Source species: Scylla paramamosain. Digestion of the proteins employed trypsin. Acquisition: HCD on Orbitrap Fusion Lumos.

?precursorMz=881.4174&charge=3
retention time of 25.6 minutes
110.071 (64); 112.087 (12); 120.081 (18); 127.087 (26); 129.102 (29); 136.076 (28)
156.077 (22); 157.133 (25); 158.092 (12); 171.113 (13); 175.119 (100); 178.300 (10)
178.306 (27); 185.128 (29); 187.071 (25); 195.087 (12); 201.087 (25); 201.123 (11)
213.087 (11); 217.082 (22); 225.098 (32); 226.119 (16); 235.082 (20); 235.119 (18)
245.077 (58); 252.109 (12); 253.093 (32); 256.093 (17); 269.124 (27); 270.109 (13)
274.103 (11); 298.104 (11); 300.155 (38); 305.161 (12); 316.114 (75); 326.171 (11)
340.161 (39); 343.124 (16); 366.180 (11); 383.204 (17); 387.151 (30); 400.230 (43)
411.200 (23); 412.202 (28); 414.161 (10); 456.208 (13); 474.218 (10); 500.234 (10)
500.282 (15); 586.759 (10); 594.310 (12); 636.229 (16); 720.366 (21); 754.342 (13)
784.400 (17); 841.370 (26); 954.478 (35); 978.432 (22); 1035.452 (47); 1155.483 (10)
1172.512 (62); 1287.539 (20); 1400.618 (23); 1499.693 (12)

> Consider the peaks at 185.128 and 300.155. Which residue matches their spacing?
Difference 115.027, in line with aspartate (D) (residue mass 115.027).

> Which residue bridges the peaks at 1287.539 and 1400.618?
The residue mass of leucine or isoleucine (L/I) is 113.084, which matches the gap of 113.079.

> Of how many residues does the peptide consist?
The peptide is 25 residues long.

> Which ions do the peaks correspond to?
- y1, 175.119
- y3, 400.230
- y5, 594.310
- y6, 754.342
- y7, 841.370
- y8, 978.432
- y9, 1035.452
- y10, 1172.512
- y10++, 586.759
- y11, 1287.539
- y12, 1400.618
- y13, 1499.693
- b2, 185.128
- b3, 300.155
- b5, 500.234
- y1-NH3, 158.092
- y3-NH3, 383.204
- y10-NH3, 1155.483
- a2, 157.133
- int(GSE-H2O), 256.093
- int(GSE), 274.103
- int(ADE-H2O), 298.104
- int(ADE), 316.114
- int(LDH), 366.180
- int(ADEA), 387.151
- immonium H, 110.071
- immonium R-NH3, 112.087

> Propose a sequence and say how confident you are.
LADEAVASGSELVLDHGHSC(+57.02)GHPQR
Estimated confidence: confident

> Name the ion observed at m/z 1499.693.
m/z 1499.693 is assigned as y13, that is, the last 13 residues (VLDHGHSCGHPQR), charge 1+.

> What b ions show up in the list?
b2, b3 and b5.